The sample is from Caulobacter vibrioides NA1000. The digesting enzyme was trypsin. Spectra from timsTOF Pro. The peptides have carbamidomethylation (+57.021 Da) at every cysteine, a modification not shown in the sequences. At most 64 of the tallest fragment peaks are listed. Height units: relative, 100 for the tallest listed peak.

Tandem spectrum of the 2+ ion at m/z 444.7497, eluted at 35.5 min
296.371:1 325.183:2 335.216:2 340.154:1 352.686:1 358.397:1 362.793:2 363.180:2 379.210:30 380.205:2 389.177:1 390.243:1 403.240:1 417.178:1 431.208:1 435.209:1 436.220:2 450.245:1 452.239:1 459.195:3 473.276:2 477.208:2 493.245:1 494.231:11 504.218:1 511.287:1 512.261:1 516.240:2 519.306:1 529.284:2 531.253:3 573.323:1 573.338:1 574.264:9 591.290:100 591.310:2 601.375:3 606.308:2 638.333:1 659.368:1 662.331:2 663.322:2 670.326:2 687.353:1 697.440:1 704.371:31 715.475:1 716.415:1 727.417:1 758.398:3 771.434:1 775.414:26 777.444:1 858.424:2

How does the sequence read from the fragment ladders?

At charge 2+, a precursor m/z of 444.7497 gives a neutral mass of 887.485 Da.

y ladder (C-terminus first), start = water + proton (19.018):
y(n) 379.210: +360.192 = a gap, left open
y(n) 494.231: +115.021 = D
y(n) 591.290: +97.059 = P
y(n) 704.371: +113.081 = L/I
y(n) 775.414: +71.043 = A
What is left from the last y ion to MH+: 113.08 = L/I

Combined: LALPD{360.192}. These steps give only the mass of each gap. Mass does not tell L from I, so L stands for either.

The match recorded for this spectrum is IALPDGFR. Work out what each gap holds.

GFR weighs 360.191, for the gap of 360.192.
The whole peptide comes to 887.487 Da, against 887.485 measured.

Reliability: confident, 99%
Peak labels: y5 (591.290); y6 (704.371); y3 (379.210); y7 (775.414); y4 (494.231); y5-NH3 (574.264); y4-NH3 (477.208); y6-NH3 (687.353); internal-PDGF (417.178); y6²⁺ (352.686)